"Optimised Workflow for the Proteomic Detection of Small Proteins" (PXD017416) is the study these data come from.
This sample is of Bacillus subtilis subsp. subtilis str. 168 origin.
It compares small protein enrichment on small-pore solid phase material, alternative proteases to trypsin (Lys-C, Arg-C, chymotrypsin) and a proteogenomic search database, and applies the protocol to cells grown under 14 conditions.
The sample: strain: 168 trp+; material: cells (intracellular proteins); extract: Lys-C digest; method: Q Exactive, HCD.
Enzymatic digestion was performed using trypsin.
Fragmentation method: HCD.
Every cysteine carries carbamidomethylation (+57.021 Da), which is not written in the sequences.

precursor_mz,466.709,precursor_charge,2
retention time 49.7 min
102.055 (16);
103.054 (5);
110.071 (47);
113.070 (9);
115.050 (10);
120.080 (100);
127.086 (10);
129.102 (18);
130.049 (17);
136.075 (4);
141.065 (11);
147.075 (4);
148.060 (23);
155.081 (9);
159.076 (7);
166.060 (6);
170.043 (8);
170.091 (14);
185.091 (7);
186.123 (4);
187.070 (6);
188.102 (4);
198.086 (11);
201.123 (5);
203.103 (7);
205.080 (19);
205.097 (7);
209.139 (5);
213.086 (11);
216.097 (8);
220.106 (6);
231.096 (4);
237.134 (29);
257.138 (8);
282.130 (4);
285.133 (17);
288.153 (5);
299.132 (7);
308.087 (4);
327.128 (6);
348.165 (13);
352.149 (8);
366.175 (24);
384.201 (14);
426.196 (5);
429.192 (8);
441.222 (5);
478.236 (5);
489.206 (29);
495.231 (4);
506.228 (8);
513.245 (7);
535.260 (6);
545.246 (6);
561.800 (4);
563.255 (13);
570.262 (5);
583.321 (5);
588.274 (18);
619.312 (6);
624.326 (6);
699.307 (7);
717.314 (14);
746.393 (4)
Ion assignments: imm. E 102.055, imm. H 110.071, b2 115.050, imm. F 120.080, y1-H2O 130.049, int GT-H2O 141.065, y1 148.060, int GT 159.076, y2-H2O 187.070, a3 188.102, b3-H2O 198.086, int TE-CO 203.103, y2 205.080, int FG 205.097, int VH-CO 209.139, int TE-H2O 213.086, b3 216.097, int TE 231.096, int VH 237.134, int HF-CO 257.138, b6-H2O++ 282.130, int HF 285.133, b4-H2O 327.128, int EVH-H2O 348.165, y3 352.149, int EVH 366.175, int VHF 384.201, b5-H2O 426.196, y8-H2O++ 429.192, int VHFG 441.222, y4 489.206, int EVHF 513.245, b6-H2O 563.255, y5-H2O 570.262, y5 588.274, y6-H2O 699.307, y6 717.314
Best match: GGTEVHFGE - confident, 99%
Mods: none; Molecular formula: C40H57N11O15; Monoisotopic mass: 931.4036 Da; Explained intensity: 75%; Backbone bonds with an ion: 7 of 8; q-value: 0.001; Protein: Large ribosomal subunit protein uL16 (rplP, P14577); Taxon: Bacillus subtilis; Residues whose order the peaks leave open: none